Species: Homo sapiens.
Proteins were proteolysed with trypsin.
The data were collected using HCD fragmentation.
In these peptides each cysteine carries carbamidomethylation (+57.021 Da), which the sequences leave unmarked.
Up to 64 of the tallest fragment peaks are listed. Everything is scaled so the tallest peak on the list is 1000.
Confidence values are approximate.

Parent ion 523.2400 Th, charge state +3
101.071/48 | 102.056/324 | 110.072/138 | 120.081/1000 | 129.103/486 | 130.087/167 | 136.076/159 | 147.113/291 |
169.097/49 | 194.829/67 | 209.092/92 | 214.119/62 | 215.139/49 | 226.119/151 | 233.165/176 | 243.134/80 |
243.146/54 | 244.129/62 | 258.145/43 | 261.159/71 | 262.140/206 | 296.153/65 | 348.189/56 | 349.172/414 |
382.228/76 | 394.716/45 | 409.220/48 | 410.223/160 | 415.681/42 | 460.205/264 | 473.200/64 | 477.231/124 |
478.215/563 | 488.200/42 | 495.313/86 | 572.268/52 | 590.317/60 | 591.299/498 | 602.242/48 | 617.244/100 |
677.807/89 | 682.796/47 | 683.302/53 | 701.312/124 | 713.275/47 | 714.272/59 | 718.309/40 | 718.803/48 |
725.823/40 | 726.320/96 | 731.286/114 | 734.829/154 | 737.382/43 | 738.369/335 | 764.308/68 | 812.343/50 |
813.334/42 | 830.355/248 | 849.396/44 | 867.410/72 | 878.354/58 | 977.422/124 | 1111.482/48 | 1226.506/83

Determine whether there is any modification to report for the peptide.
Yes, report deamidation on N12.

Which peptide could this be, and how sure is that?
VNKDDEEFIESN[Deamidated]K
Confidence in the match: very likely, 90%
Close rivals: -

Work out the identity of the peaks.
imm(E) 102.056, imm(F) 120.081, y1-H2O 129.103, y1-NH3 130.087, y1 147.113, b2 214.119, internal IE-CO 215.139, internal FI-CO 233.165, internal IE 243.134, internal NK 243.146, y2-H2O 244.129, internal FI 261.159, y2 262.140, y5(2+) 296.153, y3 349.172, b7(2+) 415.681, y4-H2O 460.205, internal NKDD 473.200, y4 478.215, internal KDDE 488.200, b5 572.268, y5 591.299, y11(2+) 677.807, b6-H2O 683.302, b6 701.312, y12-H2O(2+) 725.823, y12-NH3(2+) 726.320, y12(2+) 734.829, y6 738.369, b7-H2O 812.343, b7-NH3 813.334, b7 830.355, y7-H2O 849.396, y7 867.410, b8 977.422, y9 1111.482, y10 1226.506

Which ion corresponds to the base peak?
The m/z 120.081 peak is imm(F), meaning the immonium ion of phenylalanine.

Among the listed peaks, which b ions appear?
b2, b5, b6, b7 and b8.

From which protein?
Ceruloplasmin (CP, P00450), residues 945 to 957.